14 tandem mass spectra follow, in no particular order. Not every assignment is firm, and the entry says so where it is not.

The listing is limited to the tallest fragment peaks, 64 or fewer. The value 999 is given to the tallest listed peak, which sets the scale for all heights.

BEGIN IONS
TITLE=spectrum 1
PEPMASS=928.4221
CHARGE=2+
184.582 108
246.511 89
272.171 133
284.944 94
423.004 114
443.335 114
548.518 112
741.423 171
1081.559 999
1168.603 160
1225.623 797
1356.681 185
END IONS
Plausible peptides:
1) SYTM[+15.9949]MGSPGADEGGIIPR isolated at M+1	medium
2) SYTMM[+15.9949]GSPGADEGGIIPR isolated at M+1	very low
Observed mass: 1854.830 Da (M+1 peak)
Marked peaks for the first candidate: y2 at 272.171, y7 at 741.423, y11 at 1081.559, y12 at 1168.603, y13 at 1225.623, y14 at 1356.681

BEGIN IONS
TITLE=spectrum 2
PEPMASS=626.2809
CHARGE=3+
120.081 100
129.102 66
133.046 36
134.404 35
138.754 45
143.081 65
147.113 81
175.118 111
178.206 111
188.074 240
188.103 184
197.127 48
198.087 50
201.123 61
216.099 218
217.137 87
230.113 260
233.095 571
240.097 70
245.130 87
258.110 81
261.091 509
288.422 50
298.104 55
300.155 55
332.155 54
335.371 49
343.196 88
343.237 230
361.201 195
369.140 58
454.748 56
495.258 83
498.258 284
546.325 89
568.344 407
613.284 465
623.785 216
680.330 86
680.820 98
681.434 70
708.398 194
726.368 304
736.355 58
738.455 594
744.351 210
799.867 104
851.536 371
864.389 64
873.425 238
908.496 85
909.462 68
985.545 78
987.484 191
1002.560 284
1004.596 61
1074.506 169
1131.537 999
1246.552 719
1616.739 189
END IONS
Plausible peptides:
1) MEEGALN[+0.9840]GSNFLDHWR	high
Modifications: deamidation on N7
Formula: C81H117N23O27S
Precursor mass error: -0.1 ppm
Observed mass: 1875.821 Da
Residues whose order the peaks leave open: M1-E2, G4-A5
Marked peaks: F immonium at 120.081, y1 at 175.118, a2 at 233.095, EGA-H2O internal at 240.097, EGA internal at 258.110, b2 at 261.091, ALN[+0.9840] internal at 300.155, y2 at 361.201, y3 at 498.258, y4 at 613.284, y10++ at 623.785, y11++ at 680.330, y5 at 726.368, y13++ at 744.351, y14-H2O++ at 799.867, y15-H2O++ at 864.389, y6 at 873.425, y7 at 987.484, y8 at 1074.506, y9 at 1131.537, y10 at 1246.552, y14 at 1616.739

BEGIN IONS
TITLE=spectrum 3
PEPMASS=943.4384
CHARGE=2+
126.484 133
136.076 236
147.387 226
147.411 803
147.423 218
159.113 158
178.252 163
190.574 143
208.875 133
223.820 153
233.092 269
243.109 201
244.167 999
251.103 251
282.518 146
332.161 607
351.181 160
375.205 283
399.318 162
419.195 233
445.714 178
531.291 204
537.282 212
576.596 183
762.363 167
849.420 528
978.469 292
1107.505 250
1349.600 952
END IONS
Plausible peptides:
1) YSVSVNQEESSGSGVMPK isolated at M+1	fairly high
Modifications: none
Formula: C78H125N21O31S
Observed mass: 1884.862 Da (M+1 peak)
Residues whose order the peaks leave open: Y1-S2, V3-V5, N6-Q7, S10-S13, G14-V15, P17-K18
Marked peaks: Y immonium at 136.076, b2-H2O at 233.092, NQ internal at 243.109, y2 at 244.167, b2 at 251.103, b3-H2O at 332.161, y3 at 375.205, b4-H2O at 419.195, y5 at 531.291, y9 at 849.420, y10 at 978.469, y11 at 1107.505, y13 at 1349.600

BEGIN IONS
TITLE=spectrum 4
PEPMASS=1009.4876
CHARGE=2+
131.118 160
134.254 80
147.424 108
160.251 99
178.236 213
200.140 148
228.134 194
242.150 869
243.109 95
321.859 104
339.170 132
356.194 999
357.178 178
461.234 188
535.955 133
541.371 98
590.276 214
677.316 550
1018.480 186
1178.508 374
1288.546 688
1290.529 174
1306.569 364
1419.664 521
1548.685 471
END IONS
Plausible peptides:
1) LQNIEIQC[+57.0215]NNLSENAEK isolated at M+1	high
Modifications: carbamidomethylation on C8
Formula: C82H137N25O32S
Observed mass: 2016.961 Da (M+1 peak)
Residues whose order the peaks leave open: L1-Q2, N9-L11, N14-K17
Marked peaks: NI-CO internal at 200.140, NI internal at 228.134, b2 at 242.150, QN internal at 243.109, b3-NH3 at 339.170, b3 at 356.194, NIE internal at 357.178, y4 at 461.234, y5 at 590.276, y6 at 677.316, y9 at 1018.480, y10 at 1178.508, y11-H2O at 1288.546, y11 at 1306.569, y12 at 1419.664, y13 at 1548.685

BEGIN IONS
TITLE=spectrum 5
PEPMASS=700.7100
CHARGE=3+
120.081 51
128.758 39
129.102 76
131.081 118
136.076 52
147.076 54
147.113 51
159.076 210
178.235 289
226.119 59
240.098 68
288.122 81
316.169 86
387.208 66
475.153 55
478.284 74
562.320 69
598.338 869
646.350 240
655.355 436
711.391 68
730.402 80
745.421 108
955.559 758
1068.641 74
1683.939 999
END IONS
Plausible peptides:
1) SAEQPQFDKLPLVLDDRK isolated at M+1	fairly high
Modifications: none
Formula: C93H151N25O30
Observed mass: 2099.108 Da (M+1 peak)
Residues whose order the peaks leave open: S1-A2, P5-K9, P11-L12, L14-R17
Marked peaks: F immonium at 120.081, y1-H2O at 129.102, a2 at 131.081, y1 at 147.113, b2 at 159.076, QP internal at 226.119, b3 at 288.122, y8++ at 478.284, y5 at 646.350, y6 at 745.421, y8 at 955.559, y9 at 1068.641, y14 at 1683.939

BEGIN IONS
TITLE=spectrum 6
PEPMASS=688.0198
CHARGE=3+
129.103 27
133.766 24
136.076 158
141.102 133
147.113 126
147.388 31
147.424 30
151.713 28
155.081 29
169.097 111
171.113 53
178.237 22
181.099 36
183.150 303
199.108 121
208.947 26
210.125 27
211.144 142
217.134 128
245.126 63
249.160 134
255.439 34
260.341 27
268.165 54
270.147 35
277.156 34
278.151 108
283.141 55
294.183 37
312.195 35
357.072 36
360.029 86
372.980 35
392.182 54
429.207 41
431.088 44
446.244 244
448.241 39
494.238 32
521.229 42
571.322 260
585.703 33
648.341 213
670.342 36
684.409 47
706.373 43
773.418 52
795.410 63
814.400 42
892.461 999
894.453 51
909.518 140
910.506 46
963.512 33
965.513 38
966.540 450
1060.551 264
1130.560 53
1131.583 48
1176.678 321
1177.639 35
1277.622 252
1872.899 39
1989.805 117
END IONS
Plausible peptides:
1) LYDEPITPAPAPFTTPAMK isolated at M+2	high
Modifications: none
Formula: C96H146N20O28S
Observed mass: 2061.038 Da (M+2 peak)
Residues whose order the peaks leave open: L1-Y2, P5-P8, P10-A11, P16-A17
Marked peaks: y1-H2O at 129.103, Y immonium at 136.076, y1 at 147.113, a2 at 249.160, TPA internal at 270.147, b2 at 277.156, y2 at 278.151, PIT-H2O internal at 294.183, PIT internal at 312.195, b3 at 392.182, y4 at 446.244, b4 at 521.229, y6 at 648.341, y7 at 795.410, b7-H2O at 814.400, y8 at 892.461, y10 at 1060.551, y11 at 1131.583

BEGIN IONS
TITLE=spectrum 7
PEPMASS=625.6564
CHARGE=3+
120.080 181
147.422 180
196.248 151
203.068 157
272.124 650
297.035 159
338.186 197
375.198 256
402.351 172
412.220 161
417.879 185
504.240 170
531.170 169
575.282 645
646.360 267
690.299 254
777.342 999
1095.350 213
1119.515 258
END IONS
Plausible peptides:
1) GDVLVTVATGALSDAEAER isolated at M+1	fairly high
Modifications: none
Formula: C78H132N22O31
Observed mass: 1873.947 Da (M+1 peak)
Residues whose order the peaks leave open: G1-V3, L4-A8, T9-L12, A17-R19
Marked peaks: b3 at 272.124, y3 at 375.198, y4 at 504.240, y5 at 575.282, y6 at 690.299, y7 at 777.342, y11 at 1119.515

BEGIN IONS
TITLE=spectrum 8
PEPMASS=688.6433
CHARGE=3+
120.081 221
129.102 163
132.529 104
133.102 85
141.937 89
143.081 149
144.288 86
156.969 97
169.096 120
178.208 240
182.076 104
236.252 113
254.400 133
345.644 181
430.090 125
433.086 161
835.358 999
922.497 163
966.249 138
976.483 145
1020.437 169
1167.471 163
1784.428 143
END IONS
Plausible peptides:
1) AASSAFTFLM[+15.9949]ANPDDETMK isolated at M+1	low
Observed mass: 2062.908 Da (M+1 peak)
Marked peaks: F immonium at 120.081, y1-H2O at 129.102, b2 at 143.081, y7 at 835.358, y9 at 1020.437, y10 at 1167.471

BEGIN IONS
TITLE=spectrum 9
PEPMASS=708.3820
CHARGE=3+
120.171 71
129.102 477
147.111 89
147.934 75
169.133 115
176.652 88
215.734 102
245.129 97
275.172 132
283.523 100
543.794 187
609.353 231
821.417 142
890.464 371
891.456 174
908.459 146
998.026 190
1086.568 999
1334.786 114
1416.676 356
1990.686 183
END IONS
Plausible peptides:
1) KPFVHPDSKPVDSNISVQK isolated at M+1	fairly high
Modifications: none
Formula: C95H152N26O29
Observed mass: 2122.124 Da (M+1 peak)
Residues whose order the peaks leave open: K1-H5, P6-D7, P10-V11, D12-V17
Marked peaks: y1-H2O at 129.102, y1 at 147.111, PF internal at 245.129, y2 at 275.172, y10++ at 543.794, b5 at 609.353, b7 at 821.417, y8 at 890.464, b8 at 908.459, y10 at 1086.568

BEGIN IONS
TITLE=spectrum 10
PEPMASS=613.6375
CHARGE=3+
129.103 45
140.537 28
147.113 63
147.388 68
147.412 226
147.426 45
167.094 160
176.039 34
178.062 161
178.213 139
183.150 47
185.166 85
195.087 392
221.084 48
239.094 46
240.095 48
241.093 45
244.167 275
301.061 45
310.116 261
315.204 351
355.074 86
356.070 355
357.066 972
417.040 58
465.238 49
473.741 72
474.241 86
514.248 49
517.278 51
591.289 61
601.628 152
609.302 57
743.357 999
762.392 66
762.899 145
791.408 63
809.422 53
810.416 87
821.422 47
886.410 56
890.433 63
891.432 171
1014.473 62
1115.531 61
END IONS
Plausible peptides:
1) GHDVTVISHFPESDAPK isolated at M+3	high
Modifications: none
Formula: C81H122N22O27
Observed mass: 1837.891 Da (M+3 peak)
Residues whose order the peaks leave open: G1-H2, V4-V6, I7-S8, P11-D14
Marked peaks: y1-H2O at 129.103, y1 at 147.113, a2 at 167.094, b2 at 195.087, y2 at 244.167, b3 at 310.116, y3 at 315.204, b9++ at 473.741, b9++ M+1 at 474.241, y9++ at 514.248, b6-H2O at 591.289, b6 at 609.302, y7 at 743.357, b8-H2O at 791.408, b8 at 809.422, y15++ at 821.422, y8 at 890.433, y8 M+1 at 891.432

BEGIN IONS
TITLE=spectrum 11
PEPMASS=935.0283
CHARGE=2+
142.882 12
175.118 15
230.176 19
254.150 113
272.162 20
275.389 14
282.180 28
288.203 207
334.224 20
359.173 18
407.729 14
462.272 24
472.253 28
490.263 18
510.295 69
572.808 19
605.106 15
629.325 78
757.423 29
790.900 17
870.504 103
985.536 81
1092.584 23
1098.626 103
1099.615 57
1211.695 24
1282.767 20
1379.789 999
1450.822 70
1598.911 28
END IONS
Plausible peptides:
1) GTIFAPAILDIKPEDLR	high
Modifications: none
Formula: C86H141N21O25
Precursor mass error: +0.7 ppm
Observed mass: 1868.042 Da
Cleavage: one end was not made by the enzyme
Residues whose order the peaks leave open: G1-I3, P6-A7, P13-D15
Marked peaks: y1 at 175.118, b3-H2O at 254.150, b3 at 272.162, PAI internal at 282.180, y2 at 288.203, a5 at 462.272, b5-H2O at 472.253, b5 at 490.263, PAILD internal at 510.295, y5 at 629.325, y6 at 757.423, y7 at 870.504, y8 at 985.536, y9 at 1098.626, y10 at 1211.695, y12 at 1379.789, y13 at 1450.822

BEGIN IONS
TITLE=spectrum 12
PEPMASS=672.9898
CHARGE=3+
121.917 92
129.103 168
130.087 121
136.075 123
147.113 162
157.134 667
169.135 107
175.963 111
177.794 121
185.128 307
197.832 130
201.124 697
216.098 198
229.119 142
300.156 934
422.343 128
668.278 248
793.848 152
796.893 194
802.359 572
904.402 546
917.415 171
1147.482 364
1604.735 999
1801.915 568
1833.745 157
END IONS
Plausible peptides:
1) LADISQLQNEHVC[+57.0215]TEMK isolated at M+1	fairly high
Modifications: carbamidomethylation on C13
Formula: C83H138N24O30S2
Observed mass: 2015.948 Da (M+1 peak)
Residues whose order the peaks leave open: L1-A2, S5-Q8, N9-E10, H11-V12, C13-M16
Marked peaks: y1-H2O at 129.103, y1-NH3 at 130.087, y1 at 147.113, a2 at 157.134, b2 at 185.128, IS internal at 201.124, SQ internal at 216.098, DI internal at 229.119, b3 at 300.156, y5 at 668.278, y13-NH3++ at 793.848, y13++ at 802.359, y7 at 904.402, y9 at 1147.482

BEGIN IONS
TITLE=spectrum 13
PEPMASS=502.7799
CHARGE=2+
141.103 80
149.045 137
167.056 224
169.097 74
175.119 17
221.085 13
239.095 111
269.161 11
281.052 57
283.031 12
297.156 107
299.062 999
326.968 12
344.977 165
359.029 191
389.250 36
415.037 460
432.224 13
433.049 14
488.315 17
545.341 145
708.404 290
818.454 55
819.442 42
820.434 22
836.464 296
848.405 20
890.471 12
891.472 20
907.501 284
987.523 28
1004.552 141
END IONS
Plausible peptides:
1) PAQYGVTLR	high
Modifications: none
Formula: C45H73N13O13
Precursor mass error: +0.2 ppm
Observed mass: 1003.545 Da
Residues whose order the peaks leave open: T7-L8
Marked peaks: a2 at 141.103, b2 at 169.097, y1 at 175.119, a3 at 269.161, b3 at 297.156, y3 at 389.250, y4 at 488.315, y5 at 545.341, y6 at 708.404, y7-H2O at 818.454, y7-NH3 at 819.442, y7 at 836.464, y8-NH3 at 890.471, y8 at 907.501, p at 1004.552

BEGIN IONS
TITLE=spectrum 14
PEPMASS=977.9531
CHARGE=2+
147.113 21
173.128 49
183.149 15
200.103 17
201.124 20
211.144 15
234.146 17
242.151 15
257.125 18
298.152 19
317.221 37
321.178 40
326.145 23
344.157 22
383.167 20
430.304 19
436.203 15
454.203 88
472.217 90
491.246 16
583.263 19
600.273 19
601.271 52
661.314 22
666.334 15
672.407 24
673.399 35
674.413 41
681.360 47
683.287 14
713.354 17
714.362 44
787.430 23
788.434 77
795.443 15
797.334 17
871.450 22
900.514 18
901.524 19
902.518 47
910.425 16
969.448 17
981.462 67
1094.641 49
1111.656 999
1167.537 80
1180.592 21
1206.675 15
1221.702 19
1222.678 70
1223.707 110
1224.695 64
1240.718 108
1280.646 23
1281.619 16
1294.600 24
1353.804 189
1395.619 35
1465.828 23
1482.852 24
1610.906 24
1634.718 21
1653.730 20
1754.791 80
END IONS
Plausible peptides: no peptide assigned
Observed mass: 1953.892 Da

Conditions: Organisms in this study: Spodoptera frugiperda and Trichoplusia ni. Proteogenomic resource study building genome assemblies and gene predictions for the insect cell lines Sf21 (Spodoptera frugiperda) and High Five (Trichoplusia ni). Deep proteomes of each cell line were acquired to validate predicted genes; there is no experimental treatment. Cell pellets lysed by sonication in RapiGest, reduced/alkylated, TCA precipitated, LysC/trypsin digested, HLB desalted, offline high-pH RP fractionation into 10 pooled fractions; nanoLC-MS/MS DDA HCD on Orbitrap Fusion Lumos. The peptides come from proteins digested with trypsin. Note that fragments of known charge are reported as if singly charged.